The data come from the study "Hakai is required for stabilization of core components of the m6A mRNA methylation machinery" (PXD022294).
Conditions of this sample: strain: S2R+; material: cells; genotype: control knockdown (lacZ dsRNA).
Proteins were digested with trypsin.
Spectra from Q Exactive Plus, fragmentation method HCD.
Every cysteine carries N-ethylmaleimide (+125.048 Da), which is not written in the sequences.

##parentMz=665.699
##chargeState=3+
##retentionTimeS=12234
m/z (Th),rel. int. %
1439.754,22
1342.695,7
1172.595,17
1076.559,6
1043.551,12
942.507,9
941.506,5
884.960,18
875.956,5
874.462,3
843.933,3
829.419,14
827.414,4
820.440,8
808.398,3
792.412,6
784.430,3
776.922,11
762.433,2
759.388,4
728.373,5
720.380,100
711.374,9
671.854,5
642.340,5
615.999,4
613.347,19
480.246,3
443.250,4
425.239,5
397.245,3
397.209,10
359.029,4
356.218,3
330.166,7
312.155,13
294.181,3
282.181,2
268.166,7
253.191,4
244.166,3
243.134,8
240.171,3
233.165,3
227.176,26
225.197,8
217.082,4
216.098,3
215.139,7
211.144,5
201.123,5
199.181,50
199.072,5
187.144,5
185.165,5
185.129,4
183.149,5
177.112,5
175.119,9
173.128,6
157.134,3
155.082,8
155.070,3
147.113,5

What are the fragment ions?
147.113 y1+
294.181 y2+
613.347 y4+
728.373 y5+
829.419 y6+
942.507 y7+
1043.551 y8+
1172.595 y9+
1342.695 y11+
671.854 y11++
1439.754 y12+
720.380 y12++
776.922 y13++
820.440 y14++
884.960 y15++
941.506 y16++
227.176 b2+
356.218 b3+
443.250 b4+
711.374 y12-H2O++
875.956 y15-H2O++
425.239 b4-H2O+
199.181 a2+
155.082 internal-PG
173.128 internal-SL-CO
183.149 internal-LP-CO
187.144 internal-TL-CO
199.072 internal-ES-H2O
201.123 internal-SL
211.144 internal-LP
215.139 internal-TL
217.082 internal-ES
243.134 internal-LE
268.166 internal-LPG
312.155 internal-LES-H2O
330.166 internal-LES
397.209 internal-PGIE

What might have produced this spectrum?
- ILESLPGIETLTDYRFK	high, 99%

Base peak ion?
m/z 720.380 corresponds to y12++, i.e. the last 12 residues (PGIETLTDYRFK), charge 2+.